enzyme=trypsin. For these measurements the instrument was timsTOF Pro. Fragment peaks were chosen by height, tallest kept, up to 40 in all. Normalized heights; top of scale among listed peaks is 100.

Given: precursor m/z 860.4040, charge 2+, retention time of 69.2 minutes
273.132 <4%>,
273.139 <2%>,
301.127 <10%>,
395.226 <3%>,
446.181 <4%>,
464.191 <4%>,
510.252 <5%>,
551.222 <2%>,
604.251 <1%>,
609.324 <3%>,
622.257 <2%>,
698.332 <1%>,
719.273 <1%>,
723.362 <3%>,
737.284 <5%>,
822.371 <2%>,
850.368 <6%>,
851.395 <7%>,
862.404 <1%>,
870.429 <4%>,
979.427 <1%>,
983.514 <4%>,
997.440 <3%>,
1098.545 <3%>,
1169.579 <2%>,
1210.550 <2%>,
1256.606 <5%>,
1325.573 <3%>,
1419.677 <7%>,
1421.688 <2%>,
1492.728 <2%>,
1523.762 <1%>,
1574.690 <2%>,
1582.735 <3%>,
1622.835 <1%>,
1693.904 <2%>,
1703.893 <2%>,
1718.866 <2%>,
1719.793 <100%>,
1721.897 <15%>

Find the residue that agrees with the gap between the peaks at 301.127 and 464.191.
The gap is 163.064, which matches tyrosine (Y), residue mass 163.063.

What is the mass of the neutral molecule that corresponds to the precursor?
Taking the proton mass 1.00728 off the m/z and then multiplying by 2 gives 1718.793 Da.

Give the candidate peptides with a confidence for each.
HYYSADIFNVDFTK
Certainty: 0.99

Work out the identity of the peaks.
273.13 (a2), 301.13 (b2), 395.23 (y3), 446.18 (b3-18), 464.19 (b3), 510.25 (y4), 551.22 (b4), 604.25 (b5-18), 609.32 (y5), 622.26 (b5), 719.27 (b6-18), 723.36 (y6), 737.28 (b6), 822.37 (a7), 850.37 (b7), 851.40 (prec-18^2), 870.43 (y7), 979.43 (b8-18), 983.51 (y8), 997.44 (b8), 1098.55 (y9), 1169.58 (y10), 1210.55 (b10), 1256.61 (y11), 1325.57 (b11), 1419.68 (y12), 1582.74 (y13), 1719.79 (prec)